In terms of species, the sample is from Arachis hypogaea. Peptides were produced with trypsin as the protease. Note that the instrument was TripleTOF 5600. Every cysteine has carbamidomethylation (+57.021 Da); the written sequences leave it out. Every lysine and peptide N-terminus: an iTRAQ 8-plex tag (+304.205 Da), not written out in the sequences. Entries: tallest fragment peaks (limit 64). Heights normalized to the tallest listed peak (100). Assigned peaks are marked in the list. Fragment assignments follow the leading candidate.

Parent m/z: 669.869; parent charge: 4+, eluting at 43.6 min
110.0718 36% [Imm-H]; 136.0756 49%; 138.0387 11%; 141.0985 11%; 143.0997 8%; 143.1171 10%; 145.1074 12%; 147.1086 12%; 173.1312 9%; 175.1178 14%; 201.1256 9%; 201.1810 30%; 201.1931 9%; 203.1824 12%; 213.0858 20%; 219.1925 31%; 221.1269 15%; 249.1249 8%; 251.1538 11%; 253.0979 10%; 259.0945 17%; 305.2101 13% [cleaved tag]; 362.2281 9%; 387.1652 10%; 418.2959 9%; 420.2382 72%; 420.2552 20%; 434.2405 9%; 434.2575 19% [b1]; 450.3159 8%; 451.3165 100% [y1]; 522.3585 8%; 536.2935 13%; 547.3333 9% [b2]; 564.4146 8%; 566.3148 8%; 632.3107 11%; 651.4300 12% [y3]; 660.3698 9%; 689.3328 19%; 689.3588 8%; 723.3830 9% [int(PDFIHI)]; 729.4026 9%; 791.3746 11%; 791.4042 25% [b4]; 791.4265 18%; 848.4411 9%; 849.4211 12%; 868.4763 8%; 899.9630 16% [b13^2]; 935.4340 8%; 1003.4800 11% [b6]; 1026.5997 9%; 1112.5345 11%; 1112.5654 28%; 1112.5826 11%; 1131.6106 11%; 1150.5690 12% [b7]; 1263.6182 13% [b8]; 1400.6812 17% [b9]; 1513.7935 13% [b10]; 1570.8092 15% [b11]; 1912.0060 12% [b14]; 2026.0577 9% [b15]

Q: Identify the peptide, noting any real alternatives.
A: EIEDPDFIHIGIDINSIK, 99%

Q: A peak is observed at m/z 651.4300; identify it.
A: The signal at m/z 651.4300 corresponds to y3, namely the last 3 residues (SIK), charge 1+.